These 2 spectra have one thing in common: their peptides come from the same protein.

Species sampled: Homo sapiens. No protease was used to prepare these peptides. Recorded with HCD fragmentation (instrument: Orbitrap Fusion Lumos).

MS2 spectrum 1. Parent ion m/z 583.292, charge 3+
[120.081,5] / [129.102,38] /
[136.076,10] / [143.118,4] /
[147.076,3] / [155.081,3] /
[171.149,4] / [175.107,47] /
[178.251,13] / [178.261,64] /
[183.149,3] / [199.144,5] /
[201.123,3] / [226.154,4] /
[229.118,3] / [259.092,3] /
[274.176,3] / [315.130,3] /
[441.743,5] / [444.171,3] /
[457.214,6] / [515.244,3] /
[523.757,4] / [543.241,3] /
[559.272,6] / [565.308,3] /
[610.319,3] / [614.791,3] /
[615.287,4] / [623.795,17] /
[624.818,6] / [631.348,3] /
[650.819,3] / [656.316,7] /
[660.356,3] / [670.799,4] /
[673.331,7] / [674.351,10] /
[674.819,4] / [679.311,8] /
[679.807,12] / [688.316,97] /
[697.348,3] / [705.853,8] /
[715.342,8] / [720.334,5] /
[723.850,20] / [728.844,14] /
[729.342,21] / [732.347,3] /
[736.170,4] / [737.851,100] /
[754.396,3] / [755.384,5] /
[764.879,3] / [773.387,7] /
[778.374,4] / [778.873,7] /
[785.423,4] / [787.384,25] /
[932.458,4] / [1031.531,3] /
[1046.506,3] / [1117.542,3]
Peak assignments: 175.107 (y2) | 274.176 (y3) | 457.214 (b4) | 732.347 (b6) | 932.458 (b8) | 1046.506 (b9) | 523.757 (b9 2+) | 1117.542 (b10) | 559.272 (b10 2+) | 623.795 (b11 2+) | 688.316 (b12 2+) | 737.851 (b13 2+) | 787.384 (b14 2+) | 755.384 (b7-CH4SO) | 515.244 (b9-NH3 2+) | 614.791 (b11-H2O 2+) | 615.287 (b11-NH3 2+) | 679.311 (b12-H2O 2+) | 679.807 (b12-NH3 2+) | 728.844 (b13-H2O 2+) | 729.342 (b13-NH3 2+) | 778.374 (b14-H2O 2+) | 778.873 (b14-NH3 2+) | 171.149 (int VV-CO) | 199.144 (int VV) | 201.123 (int SI) | 229.118 (int EV) | 259.092 (int EE) | 315.130 (int NAE) | 444.171 (int NAEE)
Likeliest peptide: RNGEKM[+15.9949]SINAEEVVVG
Probability: 0.99

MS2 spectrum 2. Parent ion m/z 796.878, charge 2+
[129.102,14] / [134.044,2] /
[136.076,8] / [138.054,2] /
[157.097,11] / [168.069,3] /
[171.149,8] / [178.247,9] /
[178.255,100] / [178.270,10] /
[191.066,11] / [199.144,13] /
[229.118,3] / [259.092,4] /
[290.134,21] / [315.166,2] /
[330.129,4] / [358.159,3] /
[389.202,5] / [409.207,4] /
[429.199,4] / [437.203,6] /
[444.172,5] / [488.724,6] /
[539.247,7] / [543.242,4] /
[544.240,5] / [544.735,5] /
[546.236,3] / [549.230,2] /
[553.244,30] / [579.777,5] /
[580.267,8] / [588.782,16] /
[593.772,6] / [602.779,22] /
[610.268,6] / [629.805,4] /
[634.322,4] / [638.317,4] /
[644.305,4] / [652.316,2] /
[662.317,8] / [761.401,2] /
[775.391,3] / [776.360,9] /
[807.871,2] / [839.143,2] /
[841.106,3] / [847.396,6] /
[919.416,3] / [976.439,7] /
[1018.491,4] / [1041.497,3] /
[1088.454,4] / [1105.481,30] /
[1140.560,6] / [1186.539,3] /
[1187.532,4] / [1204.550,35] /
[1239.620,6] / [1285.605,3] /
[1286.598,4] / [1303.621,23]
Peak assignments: 134.044 (y1) | 191.066 (y2) | 290.134 (y3) | 389.202 (y4) | 315.166 (b3) | 549.230 (b5) | 662.317 (b6) | 776.360 (b7) | 847.396 (b8) | 976.439 (b9) | 488.724 (b9 2+) | 1105.481 (b10) | 553.244 (b10 2+) | 1204.550 (b11) | 602.779 (b11 2+) | 1303.621 (b12) | 652.316 (b12 2+) | 644.305 (b6-H2O) | 1088.454 (b10-NH3) | 544.240 (b10-H2O 2+) | 544.735 (b10-NH3 2+) | 1186.539 (b11-H2O) | 1187.532 (b11-NH3) | 593.772 (b11-H2O 2+) | 1239.620 (b12-CH4SO) | 1285.605 (b12-H2O) | 1286.598 (b12-NH3) | 634.322 (a6) | 129.102 (int VG-CO) | 157.097 (int VG) | 171.149 (int VV-CO) | 199.144 (int VV) | 229.118 (int EV) | 259.092 (int EE) | 330.129 (int AEE) | 358.159 (int EEV) | 429.199 (int AEEV) | 444.172 (int NAEE)
Likeliest peptide: GEKM[+15.9949]SINAEEVVVGD
Probability: 0.99

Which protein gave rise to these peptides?
Sodium/potassium-transporting ATPase subunit alpha-1 (ATP1A1, P05023).

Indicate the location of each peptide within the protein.
RNGEKMSINAEEVVVG (173-188), GEKMSINAEEVVVGD (175-189).

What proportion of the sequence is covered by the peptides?
Together they cover 17 out of 1023 residues (2%).